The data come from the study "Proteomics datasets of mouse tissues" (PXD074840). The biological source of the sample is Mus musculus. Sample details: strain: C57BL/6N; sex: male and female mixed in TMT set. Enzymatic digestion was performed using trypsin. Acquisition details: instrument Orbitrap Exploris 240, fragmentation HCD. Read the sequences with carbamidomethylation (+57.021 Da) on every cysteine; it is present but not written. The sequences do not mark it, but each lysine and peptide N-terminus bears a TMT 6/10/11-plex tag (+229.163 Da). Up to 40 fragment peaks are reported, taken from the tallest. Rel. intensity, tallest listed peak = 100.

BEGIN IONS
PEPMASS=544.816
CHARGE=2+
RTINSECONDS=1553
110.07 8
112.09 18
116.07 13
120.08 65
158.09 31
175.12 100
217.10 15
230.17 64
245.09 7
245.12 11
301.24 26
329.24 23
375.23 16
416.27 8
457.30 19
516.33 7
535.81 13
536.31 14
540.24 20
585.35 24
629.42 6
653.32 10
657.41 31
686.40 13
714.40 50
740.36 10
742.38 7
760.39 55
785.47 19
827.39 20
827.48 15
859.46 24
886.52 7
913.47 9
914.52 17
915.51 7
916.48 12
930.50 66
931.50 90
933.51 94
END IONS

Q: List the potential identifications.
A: {"VQQELSR": "99%"}

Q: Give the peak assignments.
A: 175.12 y1 | 375.23 y3 | 760.39 y6 | 329.24 b1 | 457.30 b2 | 585.35 b3 | 714.40 b4 | 827.48 b5 | 158.09 y1-NH3 | 245.12 y2-NH3 | 742.38 y6-H2O | 301.24 a1 | 686.40 a4 | 535.81 precursor-H2O^2+ | 536.31 precursor-NH3^2+ | 112.09 Imm-R-NH3 | 230.17 tag ion

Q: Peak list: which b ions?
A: b1, b2, b3, b4 and b5.

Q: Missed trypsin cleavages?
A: No missed cleavages.

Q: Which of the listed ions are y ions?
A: y1, y3 and y6.